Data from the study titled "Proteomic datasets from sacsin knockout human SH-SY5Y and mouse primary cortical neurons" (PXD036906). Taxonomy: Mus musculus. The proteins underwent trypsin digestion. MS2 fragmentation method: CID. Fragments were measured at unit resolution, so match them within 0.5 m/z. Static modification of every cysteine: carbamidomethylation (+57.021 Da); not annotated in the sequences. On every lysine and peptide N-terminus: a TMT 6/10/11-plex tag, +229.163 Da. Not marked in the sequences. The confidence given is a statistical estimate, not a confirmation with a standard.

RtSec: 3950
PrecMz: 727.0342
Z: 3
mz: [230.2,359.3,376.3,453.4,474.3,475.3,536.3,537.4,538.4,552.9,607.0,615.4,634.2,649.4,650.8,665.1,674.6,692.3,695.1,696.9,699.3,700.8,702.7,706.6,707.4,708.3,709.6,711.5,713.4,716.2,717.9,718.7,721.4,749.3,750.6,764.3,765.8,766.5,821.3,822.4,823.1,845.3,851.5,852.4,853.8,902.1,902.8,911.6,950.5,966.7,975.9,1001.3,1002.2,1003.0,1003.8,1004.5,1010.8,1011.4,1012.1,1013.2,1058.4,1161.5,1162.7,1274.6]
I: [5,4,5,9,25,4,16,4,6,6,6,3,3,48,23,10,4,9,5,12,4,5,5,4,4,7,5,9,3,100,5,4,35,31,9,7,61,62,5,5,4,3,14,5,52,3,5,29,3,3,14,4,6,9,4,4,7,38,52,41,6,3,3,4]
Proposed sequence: EDCDRLGPGVSDICK
Certainty: firm
Mods: only the fixed ones
Monoisotopic mass: 2178.0815 Da
Intensity explained: 52%
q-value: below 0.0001
Protein match: Prosaposin (Psap, Q61207)
Residues: 227-241
Taxon: Mus musculus
Observed mass: 2178.081 Da
Residues the ladder does not order: E1-D2, P8-G9
Ion assignments: 716.2: y11++; 765.8: b12++; 853.8: y13++; 649.4: y3; 721.4: precursor-H2O+++; 749.3: b4; 474.3: b2; 536.3: y2; 851.5: y5; 665.1: b10++; 453.4: b5++; 708.3: b11++; 1058.4: b7-NH3; 552.9: y8++; 538.4: b7++; 376.3: y1; 852.4: y5 M+1; 822.4: b13++; 1274.6: y10; 537.4: y2 M+1; 699.3: b11-H2O++; 475.3: b2 M+1; 950.5: y6; 1161.5: y9; 634.2: b3; 615.4: b9++